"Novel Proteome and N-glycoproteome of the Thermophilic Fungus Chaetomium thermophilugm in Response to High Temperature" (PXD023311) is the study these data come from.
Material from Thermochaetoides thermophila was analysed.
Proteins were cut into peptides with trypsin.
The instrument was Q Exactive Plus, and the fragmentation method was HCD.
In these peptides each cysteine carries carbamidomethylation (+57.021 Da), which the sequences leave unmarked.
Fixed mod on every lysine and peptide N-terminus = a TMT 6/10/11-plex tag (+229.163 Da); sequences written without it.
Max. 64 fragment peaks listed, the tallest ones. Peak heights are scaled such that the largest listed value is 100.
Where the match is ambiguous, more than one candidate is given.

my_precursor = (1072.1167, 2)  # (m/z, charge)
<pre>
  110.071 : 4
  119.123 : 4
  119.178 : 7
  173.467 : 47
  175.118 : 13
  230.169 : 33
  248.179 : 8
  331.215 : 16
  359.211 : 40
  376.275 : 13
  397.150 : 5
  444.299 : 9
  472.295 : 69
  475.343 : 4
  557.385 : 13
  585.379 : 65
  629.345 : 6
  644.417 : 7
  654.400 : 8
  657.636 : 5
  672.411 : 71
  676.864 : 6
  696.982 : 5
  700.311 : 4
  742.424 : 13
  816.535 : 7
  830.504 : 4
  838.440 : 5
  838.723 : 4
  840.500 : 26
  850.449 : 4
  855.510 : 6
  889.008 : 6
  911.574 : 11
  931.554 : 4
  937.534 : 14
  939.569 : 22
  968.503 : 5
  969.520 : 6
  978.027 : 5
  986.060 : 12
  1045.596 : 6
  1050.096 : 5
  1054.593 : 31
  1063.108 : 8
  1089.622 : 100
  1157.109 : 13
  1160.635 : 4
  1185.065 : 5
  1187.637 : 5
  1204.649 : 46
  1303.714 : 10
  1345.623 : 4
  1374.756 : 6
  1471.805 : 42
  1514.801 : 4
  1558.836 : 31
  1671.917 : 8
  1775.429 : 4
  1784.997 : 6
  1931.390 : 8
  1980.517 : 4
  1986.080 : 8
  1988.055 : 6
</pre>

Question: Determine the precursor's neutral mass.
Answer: From (m/z − 1.00728) × 2 we get 2142.219 Da.

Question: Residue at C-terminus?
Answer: R (arginine).

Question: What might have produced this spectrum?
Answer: ELISPAVN(deam)GTTGILSAITR
P(correct): 90%

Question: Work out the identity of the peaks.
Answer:
  175.12 y1
  830.50 y8
  931.55 y9
  1089.62 y11
  1204.65 y12
  1303.71 y13
  1374.76 y14
  1471.81 y15
  1558.84 y16
  1671.92 y17
  1785.00 y18
  359.21 b1
  472.30 b2
  585.38 b3
  672.41 b4
  840.50 b6
  939.57 b7
  1054.59 b8
  654.40 b4-H2O
  331.22 a1
  444.30 a2
  557.39 a3
  644.42 a4
  911.57 a7
  1063.11 precursor-H2O²⁺
  230.17 whole tag

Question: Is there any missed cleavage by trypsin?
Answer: No.

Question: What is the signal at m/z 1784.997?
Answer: Ion: y18. m/z: 1784.997. Corresponds to the last 18 residues (LISPAVNGTTGILSAITR), charge 1+.

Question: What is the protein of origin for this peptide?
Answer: Cinnamyl-alcohol dehydrogenase-like protein (CTHT_0001570, G0RZ36, Chaetomium thermophilum), residues 98 to 116.

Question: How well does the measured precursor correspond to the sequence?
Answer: Calculation gives m/z 1072.1122, hence an error of +4.2 ppm.